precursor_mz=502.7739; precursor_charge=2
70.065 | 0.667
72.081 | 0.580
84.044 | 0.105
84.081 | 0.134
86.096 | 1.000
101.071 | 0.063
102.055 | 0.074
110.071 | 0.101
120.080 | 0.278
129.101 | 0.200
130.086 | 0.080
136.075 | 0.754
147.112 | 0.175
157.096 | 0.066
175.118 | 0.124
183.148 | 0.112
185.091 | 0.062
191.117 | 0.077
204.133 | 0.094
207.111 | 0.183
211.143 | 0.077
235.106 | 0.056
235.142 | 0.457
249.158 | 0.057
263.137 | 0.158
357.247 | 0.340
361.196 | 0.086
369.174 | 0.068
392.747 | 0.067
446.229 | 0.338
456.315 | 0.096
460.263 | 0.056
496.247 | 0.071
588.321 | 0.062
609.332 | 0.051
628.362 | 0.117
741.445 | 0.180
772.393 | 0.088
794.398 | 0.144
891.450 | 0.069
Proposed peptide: IPSFNIEGK [55%]; alternatively IPTFNVEGK [40%]
Neutral mass: 1003.533 Da
Interpreted peaks under the best match:
147.11	y1
204.13	y2
794.40	y7
891.45	y8
446.23	y8²⁺
211.14	b2
129.10	y1-H2O
130.09	y1-NH3
183.15	a2
157.10	int(PS-CO)
185.09	int(PS)
207.11	int(SF-CO)
235.11	int(SF)
70.07	imm. P
84.04	imm. E-H2O
84.08	imm. K-NH3
86.10	imm. L/I
102.06	imm. E
120.08	imm. F

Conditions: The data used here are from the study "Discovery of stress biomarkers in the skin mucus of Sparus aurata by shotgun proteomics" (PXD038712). Sample origin: Sparus aurata. Sample details: material: skin mucus; treatment: hypoxia. The protein sample was treated with trypsin for digestion. Tandem mass spectra were obtained on Q Exactive.